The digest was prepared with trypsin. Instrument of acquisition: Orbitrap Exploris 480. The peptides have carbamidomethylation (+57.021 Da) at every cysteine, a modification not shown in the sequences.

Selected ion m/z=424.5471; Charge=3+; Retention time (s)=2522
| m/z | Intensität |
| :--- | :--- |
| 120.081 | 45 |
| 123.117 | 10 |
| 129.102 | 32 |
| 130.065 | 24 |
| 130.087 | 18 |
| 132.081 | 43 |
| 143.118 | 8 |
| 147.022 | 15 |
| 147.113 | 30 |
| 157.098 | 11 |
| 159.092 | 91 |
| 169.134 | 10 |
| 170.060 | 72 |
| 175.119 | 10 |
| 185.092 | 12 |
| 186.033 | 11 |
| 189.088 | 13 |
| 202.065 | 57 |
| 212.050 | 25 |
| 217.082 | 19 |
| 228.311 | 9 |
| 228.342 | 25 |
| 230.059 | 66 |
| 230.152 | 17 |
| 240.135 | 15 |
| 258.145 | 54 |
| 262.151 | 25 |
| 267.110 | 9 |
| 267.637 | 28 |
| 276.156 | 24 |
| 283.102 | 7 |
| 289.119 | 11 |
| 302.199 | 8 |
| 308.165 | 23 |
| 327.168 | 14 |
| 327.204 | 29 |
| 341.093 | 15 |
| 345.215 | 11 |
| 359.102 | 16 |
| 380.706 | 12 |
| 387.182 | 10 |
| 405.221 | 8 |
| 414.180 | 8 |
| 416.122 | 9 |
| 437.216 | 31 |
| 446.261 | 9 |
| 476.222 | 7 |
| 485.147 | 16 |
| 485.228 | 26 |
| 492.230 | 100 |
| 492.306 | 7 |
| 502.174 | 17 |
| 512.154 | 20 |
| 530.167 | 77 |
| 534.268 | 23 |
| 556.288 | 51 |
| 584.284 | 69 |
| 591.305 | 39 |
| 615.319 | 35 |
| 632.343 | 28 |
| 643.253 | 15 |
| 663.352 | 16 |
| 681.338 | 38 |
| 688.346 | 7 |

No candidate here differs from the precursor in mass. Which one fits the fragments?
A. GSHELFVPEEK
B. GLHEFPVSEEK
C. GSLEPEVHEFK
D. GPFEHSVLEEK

B
Matches among the b and y ions: 2 for A, 8 for B, 3 for C and 2 for D.

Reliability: firm, 99%
Ions assigned: 120.081 [Imm-F]; 129.102 [y1-H2O]; 130.087 [y1-NH3]; 143.118 [a2]; 147.113 [y1]; 258.145 [y2-H2O]; 276.156 [y2]; 414.180 [HEF internal]; 437.216 [b4]; 492.230 [y4]; 556.288 [a5]; 584.284 [b5]; 591.305 [y5]; 681.338 [b6]; 688.346 [y6]